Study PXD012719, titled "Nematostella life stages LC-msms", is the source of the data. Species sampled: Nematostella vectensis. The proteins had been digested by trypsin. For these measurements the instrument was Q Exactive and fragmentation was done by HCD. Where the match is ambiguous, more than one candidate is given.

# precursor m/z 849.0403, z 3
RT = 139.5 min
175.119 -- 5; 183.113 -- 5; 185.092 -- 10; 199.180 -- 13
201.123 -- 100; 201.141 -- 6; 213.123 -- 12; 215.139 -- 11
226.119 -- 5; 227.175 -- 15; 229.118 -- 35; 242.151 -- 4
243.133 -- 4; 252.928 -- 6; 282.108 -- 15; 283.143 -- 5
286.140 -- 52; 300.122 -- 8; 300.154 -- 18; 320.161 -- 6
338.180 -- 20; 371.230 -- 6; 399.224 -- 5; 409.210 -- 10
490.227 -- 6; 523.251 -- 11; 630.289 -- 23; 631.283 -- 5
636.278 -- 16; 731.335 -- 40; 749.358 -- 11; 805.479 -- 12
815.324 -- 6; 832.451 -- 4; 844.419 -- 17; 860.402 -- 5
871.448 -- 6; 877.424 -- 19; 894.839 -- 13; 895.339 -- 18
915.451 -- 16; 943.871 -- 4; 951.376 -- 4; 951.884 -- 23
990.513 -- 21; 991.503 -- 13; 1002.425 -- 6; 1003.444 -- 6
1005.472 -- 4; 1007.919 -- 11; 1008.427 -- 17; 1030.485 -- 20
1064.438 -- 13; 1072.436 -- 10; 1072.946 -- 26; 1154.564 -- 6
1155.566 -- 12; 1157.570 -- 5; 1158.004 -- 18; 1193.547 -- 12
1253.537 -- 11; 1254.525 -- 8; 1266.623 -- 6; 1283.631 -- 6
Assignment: TAFYSTFNADSFYDALTYEYR
Posterior probability: 90%
Modified residues: none
Elemental formula: C119H157N25O38
Backbone bonds with an ion: 10 of 20
Residues the ladder does not order: T1-F3, Y4-A9, D10-F12, Y18-E19
Explained peaks:
  731.335 y5
  630.289 y4
  338.180 y2
  1030.485 y8
  844.419 y6
  915.451 y7
  1193.547 y9
  320.161 b3
  1003.444 b9
  175.119 y1